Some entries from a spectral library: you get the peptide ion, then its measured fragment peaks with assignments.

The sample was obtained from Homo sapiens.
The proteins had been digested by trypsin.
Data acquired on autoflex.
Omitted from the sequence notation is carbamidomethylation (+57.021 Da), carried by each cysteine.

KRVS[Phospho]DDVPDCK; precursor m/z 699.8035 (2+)
296.136, 28
307.140, 92 = y2+
345.121, 33
400.167, 23
422.171, 23 = y3+
501.208, 60 = y4-H2O+
519.221, 220 = y4+
546.735, 24 = b9++
578.765, 23
600.767, 25
618.293, 91 = y5+
620.296, 36
632.810, 25
635.758, 25 = y10++
640.811, 33
641.816, 76
642.801, 101
650.819, 999 = p-H3PO4++
650.884, 30
658.736, 23
661.330, 26
666.294, 42 = b5+
677.728, 25
683.344, 52 = b6-H3PO4+
684.311, 27
690.795, 86 = p-H2O++
692.274, 31
703.371, 31
733.323, 27 = y6+
734.320, 37
781.322, 81 = b6+
783.411, 48
801.427, 33
880.391, 130 = b7+
994.485, 26
994.505, 23 = b9-H3PO4+
995.474, 29
1016.426, 38 = y9-H3PO4+
1092.455, 33
1092.482, 76 = b9+
Match confidence: 99%

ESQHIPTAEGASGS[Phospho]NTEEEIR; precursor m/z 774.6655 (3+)
482.198, 269 = b4+
500.222, 191
508.732, 276 = y9-H3PO4++
516.739, 296 = b10-H2O++
525.743, 671 = b10++
546.291, 330 = y4+
547.270, 202
552.251, 300 = b11-H2O++
561.261, 615 = b11++
561.763, 654 = b11++ 13C
595.280, 999 = b5+
601.238, 715 = y10++
604.780, 277 = b12++
605.280, 304 = b12++ 13C
665.266, 446 = y12++
667.803, 182 = b14-H3PO4++
675.328, 600 = y5+
729.785, 223 = y13++
730.330, 279
736.001, 541
742.007, 587 = p-H3PO4+++
762.658, 216
763.324, 269
768.663, 618 = p-H2O+++
776.368, 577 = y6+
793.380, 224 = b7+
815.367, 194 = y16-H3PO4++
815.868, 241 = y16-H3PO4++ 13C
864.357, 258 = y16++
864.417, 363 = b8+
890.421, 252 = y7+
993.459, 474 = b9+
1016.459, 348 = y9-H3PO4+
1050.482, 217 = b10+
1057.417, 293 = y8+
1103.497, 495 = b11-H2O+
1114.439, 215 = y9+
1121.516, 448 = b11+
1201.469, 243 = y10+
1202.471, 274 = y10+ 13C
Match confidence: 98%

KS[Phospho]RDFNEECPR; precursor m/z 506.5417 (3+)
272.167, 47 = y2+
399.189, 43
432.202, 152 = y3+
434.845, 35
463.873, 29
468.209, 184
469.203, 44
473.884, 805 = p-H3PO4+++
479.885, 73
488.225, 28
491.969, 38
495.225, 31
500.869, 32 = p-NH3+++
501.204, 62
516.779, 35
543.229, 51 = y4-H2O+
561.242, 151 = y4+
589.322, 27
611.765, 62 = y9++
612.765, 67
628.270, 28
630.262, 97
637.761, 50
645.778, 38
646.274, 540 = y10-H3PO4++
651.756, 65
651.774, 39
652.749, 31
655.278, 124
660.271, 999
660.332, 36
672.272, 41 = y5-H2O+
690.290, 236 = y5+
704.339, 31
704.352, 41
731.307, 43
759.304, 36
830.321, 28
952.396, 35
1066.415, 33 = y8+
Match confidence: 99%

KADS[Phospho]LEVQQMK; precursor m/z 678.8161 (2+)
315.162, 29 = b3+
384.187, 58 = b4-H3PO4+
398.191, 27
406.211, 44 = y3+
485.231, 74 = internal EVQQ
497.268, 58 = b5-H3PO4+
521.269, 96
534.268, 77 = y4+
603.289, 32
604.799, 28
612.295, 47
612.816, 47
621.312, 66
629.324, 166
629.823, 999 = p-H3PO4++
633.335, 72 = y5+
638.825, 82
669.290, 29
669.813, 36 = p-H2O++
670.300, 92 = p-NH3++
724.292, 44 = b6+
725.283, 43
725.383, 28 = b7-H3PO4+
762.381, 68 = y6+
763.371, 37
823.353, 56 = b7+
875.459, 80 = y7+
876.375, 68
929.444, 29
944.478, 40 = y8-H3PO4+
951.395, 38
951.436, 34 = b8+
1042.452, 29 = y8+
1059.503, 35 = y9-H3PO4+
1079.476, 38 = b9+
1080.474, 55
1130.550, 63 = y10-H3PO4+
1132.547, 29
1157.502, 31 = y9+
1228.505, 33 = y10+
Match confidence: 99%